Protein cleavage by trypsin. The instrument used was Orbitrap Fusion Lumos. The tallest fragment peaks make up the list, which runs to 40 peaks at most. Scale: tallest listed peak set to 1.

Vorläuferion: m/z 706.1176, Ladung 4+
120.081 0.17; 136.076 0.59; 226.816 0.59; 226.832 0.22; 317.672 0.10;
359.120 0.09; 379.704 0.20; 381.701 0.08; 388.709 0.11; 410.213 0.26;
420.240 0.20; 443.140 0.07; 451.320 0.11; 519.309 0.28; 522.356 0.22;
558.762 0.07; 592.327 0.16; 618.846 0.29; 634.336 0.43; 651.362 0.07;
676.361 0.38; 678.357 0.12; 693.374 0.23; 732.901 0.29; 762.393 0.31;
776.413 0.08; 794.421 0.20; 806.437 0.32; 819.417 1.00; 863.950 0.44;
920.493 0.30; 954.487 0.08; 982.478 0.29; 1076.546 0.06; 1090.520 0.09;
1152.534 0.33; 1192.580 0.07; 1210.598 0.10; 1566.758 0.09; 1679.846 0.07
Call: (+304.21)-DVDQGYLDFLDTLRNDDAK(+304.21)
Est. probability: 99%
Close rivals: -
Molecular formula: C111[13C]14H195N27[15N]4O42
Intensity explained: 64%
Bond coverage: 13 of 18
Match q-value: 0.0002
Observed mass: 2820.441 Da
Order taken from the database: T12-D17
Interpreted peaks: 120.081 (Imm-F), 136.076 (Imm-Y), 420.240 (b1+), 451.320 (y1+), 519.309 (b2+), 522.356 (y2+), 618.846 (y8++), 634.336 (b3+), 676.361 (y9++), 732.901 (y10++), 762.393 (b4+), 806.437 (y11++), 819.417 (b5+), 863.950 (y12++), 920.493 (y13++), 954.487 (a6+), 982.478 (b6+), 1192.580 (b8-H2O+), 1210.598 (b8+)